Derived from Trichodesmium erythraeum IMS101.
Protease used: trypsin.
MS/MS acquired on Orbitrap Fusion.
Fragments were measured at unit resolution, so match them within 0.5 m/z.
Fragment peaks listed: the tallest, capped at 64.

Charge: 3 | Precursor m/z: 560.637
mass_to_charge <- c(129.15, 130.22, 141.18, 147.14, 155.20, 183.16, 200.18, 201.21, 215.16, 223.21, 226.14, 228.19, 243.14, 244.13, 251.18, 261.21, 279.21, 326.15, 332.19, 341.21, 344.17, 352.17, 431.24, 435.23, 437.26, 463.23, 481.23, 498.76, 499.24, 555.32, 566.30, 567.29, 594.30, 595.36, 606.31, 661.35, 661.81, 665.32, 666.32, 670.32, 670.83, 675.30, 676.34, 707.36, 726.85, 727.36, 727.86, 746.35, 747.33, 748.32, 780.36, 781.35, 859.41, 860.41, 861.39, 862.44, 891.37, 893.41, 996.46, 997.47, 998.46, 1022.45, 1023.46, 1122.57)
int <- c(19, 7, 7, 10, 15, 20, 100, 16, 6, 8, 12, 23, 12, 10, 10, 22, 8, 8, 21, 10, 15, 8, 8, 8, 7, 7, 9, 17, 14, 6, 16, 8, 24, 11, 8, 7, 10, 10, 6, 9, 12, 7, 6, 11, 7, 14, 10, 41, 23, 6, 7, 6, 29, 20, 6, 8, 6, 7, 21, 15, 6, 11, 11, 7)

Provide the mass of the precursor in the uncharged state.
Mass (neutral) 1678.889 Da, computed as (m/z − 1.00728) × 3.

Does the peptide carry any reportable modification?
No modifications to list.

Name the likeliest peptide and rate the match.
NLIETLHIADEVANK, 99%

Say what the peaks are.
y1-H2O	129.15
y1	147.14
a2	200.18
b2	228.19
y2-H2O	243.14
y2	261.21
y3	332.19
b3	341.21
y4	431.24
y9 2+	498.76
y10 2+	555.32
y11 2+	606.31
y12-H2O 2+	661.35
y12 2+	670.83
y6	675.30
y13 2+	727.36
y7	746.35
y7 isotope	747.33
y8	859.41
y8 isotope	860.41
y9	996.46
y9 isotope	997.47

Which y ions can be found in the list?
y1, y2, y3, y4, y6, y7, y8, y9, y10, y11, y12 and y13.

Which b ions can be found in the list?
b2 and b3.